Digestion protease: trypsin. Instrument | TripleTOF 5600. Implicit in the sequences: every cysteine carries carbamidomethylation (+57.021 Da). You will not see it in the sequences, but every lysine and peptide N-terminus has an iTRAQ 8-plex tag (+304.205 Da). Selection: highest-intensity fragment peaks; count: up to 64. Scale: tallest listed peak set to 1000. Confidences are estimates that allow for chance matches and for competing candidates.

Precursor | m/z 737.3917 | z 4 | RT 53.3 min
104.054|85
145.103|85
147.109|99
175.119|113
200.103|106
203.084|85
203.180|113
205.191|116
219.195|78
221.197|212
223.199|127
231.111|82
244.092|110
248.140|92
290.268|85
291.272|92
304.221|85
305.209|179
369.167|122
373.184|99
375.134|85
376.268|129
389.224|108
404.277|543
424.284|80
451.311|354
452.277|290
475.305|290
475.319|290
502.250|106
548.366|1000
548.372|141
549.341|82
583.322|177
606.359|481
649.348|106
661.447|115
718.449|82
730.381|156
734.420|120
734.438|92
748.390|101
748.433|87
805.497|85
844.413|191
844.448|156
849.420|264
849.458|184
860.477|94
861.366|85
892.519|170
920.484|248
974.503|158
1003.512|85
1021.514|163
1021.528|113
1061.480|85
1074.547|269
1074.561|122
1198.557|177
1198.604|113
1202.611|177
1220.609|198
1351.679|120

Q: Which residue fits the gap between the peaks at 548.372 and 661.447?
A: A difference of 113.075 is observed; it matches leucine or isoleucine (L/I), residue mass 113.084.

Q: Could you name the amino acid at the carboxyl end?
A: Lysine, i.e. K.

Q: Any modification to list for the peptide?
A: No modification to report.

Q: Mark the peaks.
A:
451.311 y1 +K
548.372 y2 +P
661.447 y3 +L
805.497 y5 +SG
404.277 b1 +V
475.319 b2 +A
606.359 b3 +M
734.420 b4 +Q
849.458 b5 +D
920.484 b6 +A
1021.528 b7 +T
1220.609 b9 +AQ
1351.679 b10 +M
1003.512 b7-H2O
1074.561 b8-H2O
1202.611 b9-H2O
375.134 MQD internal
104.054 imm(M)

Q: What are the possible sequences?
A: VAMQDATAQMAMLQFISSGLPK, probability 99%

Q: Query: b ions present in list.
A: b1, b2, b3, b4, b5, b6, b7, b9 and b10.